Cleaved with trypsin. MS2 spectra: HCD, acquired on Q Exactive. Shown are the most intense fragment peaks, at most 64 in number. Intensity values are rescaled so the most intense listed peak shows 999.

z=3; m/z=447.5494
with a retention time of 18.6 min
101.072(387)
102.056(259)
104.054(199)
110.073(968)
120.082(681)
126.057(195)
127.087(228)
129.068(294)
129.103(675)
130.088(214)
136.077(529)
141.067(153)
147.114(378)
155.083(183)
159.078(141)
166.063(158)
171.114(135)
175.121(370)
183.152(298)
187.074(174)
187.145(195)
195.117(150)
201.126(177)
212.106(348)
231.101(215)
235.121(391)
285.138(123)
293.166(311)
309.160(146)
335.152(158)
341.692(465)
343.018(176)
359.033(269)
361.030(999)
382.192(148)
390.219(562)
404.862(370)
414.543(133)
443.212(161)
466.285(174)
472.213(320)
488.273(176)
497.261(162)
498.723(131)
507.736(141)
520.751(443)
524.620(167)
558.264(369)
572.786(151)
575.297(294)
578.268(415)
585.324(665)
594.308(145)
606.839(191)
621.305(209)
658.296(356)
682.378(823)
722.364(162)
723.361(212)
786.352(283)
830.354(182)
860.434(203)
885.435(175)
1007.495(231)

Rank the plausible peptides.
1) AGPTEVQWHC[+57.0215]R [firm]

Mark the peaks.
101.072 is a2; 102.056 is Imm-E; 110.073 is Imm-H; 129.068 is b2; 175.121 is y1; 309.160 is b4-H2O; 335.152 is y2; 404.862 is y9+++; 443.212 is y6++; 472.213 is y3; 507.736 is y7++; 558.264 is y8++; 658.296 is y4; 786.352 is y5; 885.435 is y6